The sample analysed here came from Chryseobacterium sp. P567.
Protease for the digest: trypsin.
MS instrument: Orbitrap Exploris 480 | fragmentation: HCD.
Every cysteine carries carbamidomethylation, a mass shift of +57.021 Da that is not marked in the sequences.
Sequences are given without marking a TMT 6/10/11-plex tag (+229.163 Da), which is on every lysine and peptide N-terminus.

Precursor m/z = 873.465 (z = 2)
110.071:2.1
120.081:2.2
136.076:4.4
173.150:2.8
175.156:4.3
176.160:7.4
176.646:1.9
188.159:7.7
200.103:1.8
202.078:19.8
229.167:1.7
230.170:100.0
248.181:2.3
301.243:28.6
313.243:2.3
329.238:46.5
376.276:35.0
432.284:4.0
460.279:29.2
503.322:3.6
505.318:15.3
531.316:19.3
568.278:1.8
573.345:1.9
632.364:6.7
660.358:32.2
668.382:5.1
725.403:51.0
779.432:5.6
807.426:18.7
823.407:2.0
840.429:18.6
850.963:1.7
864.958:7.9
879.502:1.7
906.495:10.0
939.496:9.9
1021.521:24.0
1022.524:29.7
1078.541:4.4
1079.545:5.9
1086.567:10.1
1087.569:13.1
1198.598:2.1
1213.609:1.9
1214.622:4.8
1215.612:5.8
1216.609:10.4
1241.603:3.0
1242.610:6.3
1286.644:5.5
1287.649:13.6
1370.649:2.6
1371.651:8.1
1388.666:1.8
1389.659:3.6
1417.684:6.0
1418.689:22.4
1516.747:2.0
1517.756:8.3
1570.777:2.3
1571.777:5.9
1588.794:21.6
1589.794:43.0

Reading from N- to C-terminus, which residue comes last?
Lysine, K.

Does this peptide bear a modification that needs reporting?
No reportable modification.

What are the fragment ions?
376.276,y1
505.318,y2
668.382,y3
725.403,y4
840.429,y5
939.496,y6
1086.567,y7
1215.612,y8
1286.644,y9
1417.684,y10
329.238,b1
460.279,b2
531.316,b3
660.358,b4
807.426,b5
906.495,b6
1021.521,b7
1078.541,b8
1241.603,b9
1370.649,b10
823.407,y5-NH3
301.243,a1
432.284,a2
503.322,a3
632.364,a4
779.432,a5
1213.609,a9
120.081,imm(F)
136.076,imm(Y)
230.170,whole tag
1022.524,b7 isotope
1079.545,b8 isotope
1087.569,y7 isotope

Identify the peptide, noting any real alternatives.
VMAEFVDGYEK
Reliability: 0.99

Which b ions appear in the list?
b1, b2, b3, b4, b5, b6, b7, b8, b9 and b10.

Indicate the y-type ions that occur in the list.
y1, y2, y3, y4, y5, y6, y7, y8, y9 and y10.

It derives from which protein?
Cytokinin riboside 5'-monophosphate phosphoribohydrolase (AOB46_08045, A0A0N0IWQ6, Chryseobacterium indologenes), residues 46 to 56; it is shared, with other genes numbering 4.

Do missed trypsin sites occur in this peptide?
None present.